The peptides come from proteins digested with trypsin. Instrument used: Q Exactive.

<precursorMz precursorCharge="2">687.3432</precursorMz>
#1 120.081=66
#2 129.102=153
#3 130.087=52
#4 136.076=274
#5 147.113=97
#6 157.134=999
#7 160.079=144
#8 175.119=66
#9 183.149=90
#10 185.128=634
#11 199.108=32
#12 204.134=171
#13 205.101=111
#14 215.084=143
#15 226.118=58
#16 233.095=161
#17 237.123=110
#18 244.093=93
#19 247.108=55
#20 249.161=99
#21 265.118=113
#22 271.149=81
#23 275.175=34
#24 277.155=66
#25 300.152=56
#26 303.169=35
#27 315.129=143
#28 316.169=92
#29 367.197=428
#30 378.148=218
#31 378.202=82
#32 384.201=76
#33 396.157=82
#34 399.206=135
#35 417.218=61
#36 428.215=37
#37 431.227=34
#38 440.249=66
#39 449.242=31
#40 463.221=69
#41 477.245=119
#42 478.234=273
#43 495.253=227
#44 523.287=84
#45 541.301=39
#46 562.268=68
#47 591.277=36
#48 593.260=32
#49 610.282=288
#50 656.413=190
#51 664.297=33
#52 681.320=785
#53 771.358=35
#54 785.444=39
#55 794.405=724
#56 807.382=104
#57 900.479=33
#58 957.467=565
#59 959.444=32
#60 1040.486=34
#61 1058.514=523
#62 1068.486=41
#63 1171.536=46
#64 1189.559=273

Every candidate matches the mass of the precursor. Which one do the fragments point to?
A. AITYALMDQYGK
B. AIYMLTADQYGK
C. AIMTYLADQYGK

C
Series b and y, matched ions: 9 for A, 8 for B and 13 for C.

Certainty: 99%
Annotation:
129.102 y1-H2O
130.087 y1-NH3
136.076 imm Y
147.113 y1
157.134 a2
185.128 b2
204.134 y2
205.101 int. MT-CO
215.084 int. MT-H2O
233.095 int. MT
237.123 int. TY-CO
244.093 int. DQ
247.108 int. TY-H2O
249.161 int. YL-CO
265.118 int. TY
277.155 int. YL
315.129 int. ADQ
316.169 b3
367.197 y3
378.148 int. MTY-H2O
378.202 int. TYL
396.157 int. MTY
399.206 b4-H2O
417.218 b4
428.215 int. LADQ
449.242 int. TYLA
463.221 int. YLAD
477.245 y4-H2O
478.234 y4-NH3
495.253 y4
562.268 b5-H2O
593.260 y5-NH3
610.282 y5
664.297 y6-NH3
681.320 y6
794.405 y7
957.467 y8
1058.514 y9
1171.536 y10-H2O
1189.559 y10